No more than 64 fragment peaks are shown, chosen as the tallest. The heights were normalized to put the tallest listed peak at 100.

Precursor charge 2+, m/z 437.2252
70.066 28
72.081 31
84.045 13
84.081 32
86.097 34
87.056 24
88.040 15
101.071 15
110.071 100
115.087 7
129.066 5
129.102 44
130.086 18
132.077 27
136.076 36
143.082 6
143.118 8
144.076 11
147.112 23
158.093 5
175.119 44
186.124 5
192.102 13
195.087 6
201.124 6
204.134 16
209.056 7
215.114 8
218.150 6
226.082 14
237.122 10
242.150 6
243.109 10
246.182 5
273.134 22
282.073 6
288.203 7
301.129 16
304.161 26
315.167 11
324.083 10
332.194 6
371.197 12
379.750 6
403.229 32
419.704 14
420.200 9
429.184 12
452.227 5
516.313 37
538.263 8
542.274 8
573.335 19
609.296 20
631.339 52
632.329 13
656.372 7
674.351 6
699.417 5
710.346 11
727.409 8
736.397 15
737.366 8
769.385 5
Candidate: NQDLVER, 0.99
Elemental formula: C35H60N12O14; Monoisotopic mass: 872.4352 Da; Precursor error: +0.7 ppm; Measured neutral mass: 872.436 Da; Order taken from the database: N1-Q2
Annotated peaks:
imm V: 72.08
imm E-H2O: 84.05
imm L/I: 86.10
a1: 87.06
imm D: 88.04
imm Q: 101.07
y1-NH3: 158.09
y1: 175.12
a2: 215.11
b2-NH3: 226.08
b2: 243.11
y2: 304.16
y6-H2O(2+): 371.20
y3: 403.23
y4: 516.31
y5: 631.34
Likely also present: HYGALQGK/2 at m/z 437.23, with y1 147.11, y2 204.13, b2 301.13, y3 332.19, b4 429.18, b5 542.27, y6 573.34, y7 736.40

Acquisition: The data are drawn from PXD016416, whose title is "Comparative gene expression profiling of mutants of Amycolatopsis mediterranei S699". Taxon: Amycolatopsis mediterranei S699. The sample: material: cells. Protease: trypsin. Run on Q Exactive.